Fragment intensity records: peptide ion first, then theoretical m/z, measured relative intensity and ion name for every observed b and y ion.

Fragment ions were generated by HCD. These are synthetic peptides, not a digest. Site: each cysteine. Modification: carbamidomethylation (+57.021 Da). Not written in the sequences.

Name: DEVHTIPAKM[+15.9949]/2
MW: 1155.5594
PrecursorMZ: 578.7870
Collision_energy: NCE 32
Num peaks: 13
166.053 61 y1+
245.077 37 b2+
294.148 29 y2+
407.218 33 y7++
456.752 12 y8++
462.238 100 y4+
481.204 33 b4+
575.322 13 y5+
582.252 38 b5+
676.370 24 y6+
695.336 41 b6+
813.429 24 y7+
863.426 18 b8+

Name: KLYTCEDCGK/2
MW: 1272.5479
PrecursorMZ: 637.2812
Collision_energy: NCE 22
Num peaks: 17
147.113 7 y1+
204.134 10 y2+
242.186 41 b2+
364.165 96 y3+
405.250 23 b3+
479.192 16 y4+
516.692 7 y8++
564.228 4 b9++
573.234 16 y9++
768.265 18 y6+
795.371 12 b6+
869.313 41 y7+
910.398 78 b7+
1032.376 100 y8+
1070.428 10 b8+
1127.450 11 b9+
1145.460 94 y9+

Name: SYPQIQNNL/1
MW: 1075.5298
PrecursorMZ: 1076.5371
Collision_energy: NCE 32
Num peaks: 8
251.103 11 b2+
360.188 14 y3+
476.214 27 b4+
488.246 24 y4+
589.298 17 b5+
601.330 16 y5+
717.357 8 b6+
826.442 100 y7+

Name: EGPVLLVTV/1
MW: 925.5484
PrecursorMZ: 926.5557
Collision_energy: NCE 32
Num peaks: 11
187.071 2 b2+
219.134 12 y2+
284.124 9 b3+
318.202 3 y3+
383.193 37 b4+
496.277 89 b5+
544.370 3 y5+
609.361 100 b6+
708.429 29 b7+
740.492 2 y7+
809.477 9 b8+

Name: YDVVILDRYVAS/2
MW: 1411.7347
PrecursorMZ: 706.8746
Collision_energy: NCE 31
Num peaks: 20
106.050 10 y1+
177.087 27 y2+
279.098 86 b2+
378.166 94 b3+
477.234 27 b4+
487.769 9 b8++
569.301 5 b9++
590.318 7 b5+
595.320 10 y5+
654.353 4 b11++
710.347 35 y6+
823.431 74 y7+
936.515 100 y8+
974.531 17 b8+
1035.583 52 y9+
1134.652 15 y10+
1137.594 21 b9+
1236.662 20 b10+
1249.679 4 y11+
1307.699 2 b11+

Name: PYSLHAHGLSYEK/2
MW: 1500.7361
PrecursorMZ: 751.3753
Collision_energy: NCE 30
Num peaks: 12
147.113 23 y1+
276.155 17 y2+
526.251 4 y4+
639.335 17 y5+
696.356 14 y6+
702.849 8 y12++
806.394 23 b7+
863.416 100 b8+
976.500 22 b9+
1226.595 9 b11+
1355.638 11 b12+
1404.691 14 y12+

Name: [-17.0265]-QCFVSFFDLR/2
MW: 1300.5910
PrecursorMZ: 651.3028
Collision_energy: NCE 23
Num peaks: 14
175.119 3 y1+
272.070 18 b2+
288.203 9 y2+
403.230 14 y3+
419.138 61 b3+
442.237 1 y7++
515.771 4 y8++
518.207 23 b4+
550.298 25 y4+
605.239 11 b5+
697.367 28 y5+
784.399 100 y6+
883.467 15 y7+
1030.536 5 y8+

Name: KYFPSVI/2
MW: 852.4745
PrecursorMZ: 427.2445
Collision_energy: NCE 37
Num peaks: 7
132.102 100 y1+
231.170 21 y2+
292.166 50 b2+
415.255 11 y4+
439.234 50 b3+
623.319 17 b5+
722.387 6 b6+

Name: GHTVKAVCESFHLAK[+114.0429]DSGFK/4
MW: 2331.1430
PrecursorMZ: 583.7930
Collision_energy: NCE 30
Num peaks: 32
147.113 32 y1+
195.088 86 b2+
294.181 7 y2+
296.135 12 b3+
347.206 14 b7++
395.204 7 b4+
438.235 40 y4+
451.884 29 b12+++
489.578 9 b13+++
490.264 23 y8++
513.258 7 b14+++
535.258 9 b10++
547.256 9 y13+++
553.262 8 y5+
558.793 14 y9++
580.279 27 y14+++
608.793 10 b11++
632.312 16 b16+++
646.656 25 y16+++
675.844 19 y11++
677.322 40 b12++
679.679 17 y17+++
680.330 14 b18+++
713.362 100 y18+++
740.365 28 y12++
795.400 30 y6+
820.380 68 y13++
866.437 69 y7+
869.914 16 y14++
905.433 31 y15++
969.481 19 y16++
979.521 20 y8+

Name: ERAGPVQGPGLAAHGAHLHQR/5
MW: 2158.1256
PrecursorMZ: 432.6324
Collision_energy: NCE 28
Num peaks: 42
175.119 9 y1+
220.622 2 y3++
256.135 42 b5++
277.164 5 y4++
286.151 4 b2+
303.178 11 y2+
305.669 16 b6++
319.171 5 y8+++
342.850 1 y9+++
345.693 6 y5++
357.188 1 b3+
366.529 7 y10+++
369.698 8 b7++
398.209 2 b8++
404.223 7 y11+++
409.723 19 y7++
414.210 80 b4+
423.230 14 y12+++
440.236 24 y3+
455.581 62 y13+++
474.588 26 y14+++
478.252 51 y8++
511.262 40 b5+
513.771 43 y9++
517.275 1 y15+++
549.289 100 y10++
550.297 13 y16+++
553.320 18 y4+
605.831 21 y11++
610.331 70 b6+
625.335 5 y19+++
634.342 86 y12++
682.868 16 y13++
690.379 15 y5+
711.379 7 y14++
738.389 5 b7+
761.417 7 y6+
795.411 4 b8+
818.438 30 y7+
955.497 7 y8+
1026.534 1 y9+
1097.571 2 y10+